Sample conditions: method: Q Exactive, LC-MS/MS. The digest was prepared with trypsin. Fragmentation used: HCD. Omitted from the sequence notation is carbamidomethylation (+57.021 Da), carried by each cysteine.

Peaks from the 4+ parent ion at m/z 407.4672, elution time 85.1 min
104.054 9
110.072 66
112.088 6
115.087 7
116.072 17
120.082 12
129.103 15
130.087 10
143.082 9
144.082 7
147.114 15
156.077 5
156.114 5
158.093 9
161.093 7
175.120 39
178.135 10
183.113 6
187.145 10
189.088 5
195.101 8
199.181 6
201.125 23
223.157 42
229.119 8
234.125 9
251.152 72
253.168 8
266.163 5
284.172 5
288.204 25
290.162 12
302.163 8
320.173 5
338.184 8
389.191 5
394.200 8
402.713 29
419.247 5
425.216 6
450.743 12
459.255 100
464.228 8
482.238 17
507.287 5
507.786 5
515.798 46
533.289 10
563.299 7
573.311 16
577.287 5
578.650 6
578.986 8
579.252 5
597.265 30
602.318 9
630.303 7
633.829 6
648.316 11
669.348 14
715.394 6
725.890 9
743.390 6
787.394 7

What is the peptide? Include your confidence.
HLSSGDLLRDNMLR - 0.99

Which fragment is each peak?
immonium M (104.054) | immonium H (110.072) | immonium R-NH3 (112.088) | y1-NH3 (158.093) | y1 (175.120) | internal-LS-H2O (183.113) | internal-LS (201.125) | a2 (223.157) | internal-DL (229.119) | b2 (251.152) | y2 (288.204) | b3-H2O (320.173) | b3 (338.184) | y6-NH3++ (394.200) | y6++ (402.713) | y3 (419.247) | b4 (425.216) | y7-NH3++ (450.743) | y7++ (459.255) | b5-H2O (464.228) | b5 (482.238) | y8-NH3++ (507.287) | y8-NH3++ isotope (507.786) | y8++ (515.798) | y4 (533.289) | y9++ (573.311) | b6-H2O (579.252) | b6 (597.265) | y5-H2O (630.303) | y5 (648.316) | y6-NH3 (787.394)

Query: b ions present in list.
b2, b3, b4, b5 and b6.

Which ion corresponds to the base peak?
m/z 459.255 is y7++: the last 7 residues (LRDNMLR), charge 2+.

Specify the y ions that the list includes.
y1, y2, y3, y4, y5, y6, y7, y8 and y9.

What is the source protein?
GTP:AMP phosphotransferase AK3, mitochondrial (AK3, Q9UIJ7), residues 35 to 48.